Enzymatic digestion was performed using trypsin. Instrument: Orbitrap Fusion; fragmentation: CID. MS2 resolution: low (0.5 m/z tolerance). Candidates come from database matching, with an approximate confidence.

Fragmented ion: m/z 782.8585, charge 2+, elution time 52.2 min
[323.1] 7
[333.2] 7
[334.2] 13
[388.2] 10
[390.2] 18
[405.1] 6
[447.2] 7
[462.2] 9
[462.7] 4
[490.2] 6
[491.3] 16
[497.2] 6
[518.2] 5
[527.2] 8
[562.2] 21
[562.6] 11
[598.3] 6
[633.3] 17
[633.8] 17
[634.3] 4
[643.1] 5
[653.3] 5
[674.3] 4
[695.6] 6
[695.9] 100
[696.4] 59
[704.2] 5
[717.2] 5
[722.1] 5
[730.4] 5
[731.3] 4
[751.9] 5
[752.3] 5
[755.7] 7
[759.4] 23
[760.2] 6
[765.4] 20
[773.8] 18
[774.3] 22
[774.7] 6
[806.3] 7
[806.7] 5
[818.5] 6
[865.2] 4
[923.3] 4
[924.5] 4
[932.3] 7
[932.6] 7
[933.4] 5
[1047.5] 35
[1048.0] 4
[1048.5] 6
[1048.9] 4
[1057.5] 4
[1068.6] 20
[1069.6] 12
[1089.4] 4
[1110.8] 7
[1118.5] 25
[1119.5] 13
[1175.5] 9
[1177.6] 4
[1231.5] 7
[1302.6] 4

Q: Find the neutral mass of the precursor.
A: 1563.702 Da, where the mass equals 2 times (m/z − 1.00728).

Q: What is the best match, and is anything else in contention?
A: MMALADNNAAATGSAR [99%]

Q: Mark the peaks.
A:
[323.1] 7 none
[333.2] 7 y3
[334.2] 13 b3
[388.2] 10 none
[390.2] 18 y4
[405.1] 6 none
[447.2] 7 b4
[462.2] 9 none
[462.7] 4 none
[490.2] 6 a5
[491.3] 16 y5
[497.2] 6 none
[518.2] 5 b5
[527.2] 8 none
[562.2] 21 y6
[562.6] 11 none
[598.3] 6 none
[633.3] 17 b6 or y7
[633.8] 17 none
[634.3] 4 none
[643.1] 5 none
[653.3] 5 none
[674.3] 4 none
[695.6] 6 none
[695.9] 100 none
[696.4] 59 none
[704.2] 5 none
[717.2] 5 none
[722.1] 5 none
[730.4] 5 b7-NH3
[731.3] 4 none
[751.9] 5 none
[752.3] 5 none
[755.7] 7 none
[759.4] 23 none
[760.2] 6 none
[765.4] 20 none
[773.8] 18 precursor-H2O 2+
[774.3] 22 none
[774.7] 6 none
[806.3] 7 none
[806.7] 5 none
[818.5] 6 y9
[865.2] 4 none
[923.3] 4 none
[924.5] 4 none
[932.3] 7 none
[932.6] 7 none
[933.4] 5 none
[1047.5] 35 y11
[1048.0] 4 none
[1048.5] 6 none
[1048.9] 4 none
[1057.5] 4 b11-NH3
[1068.6] 20 none
[1069.6] 12 none
[1089.4] 4 none
[1110.8] 7 none
[1118.5] 25 y12
[1119.5] 13 y12 isotope
[1175.5] 9 b12
[1177.6] 4 none
[1231.5] 7 y13
[1302.6] 4 none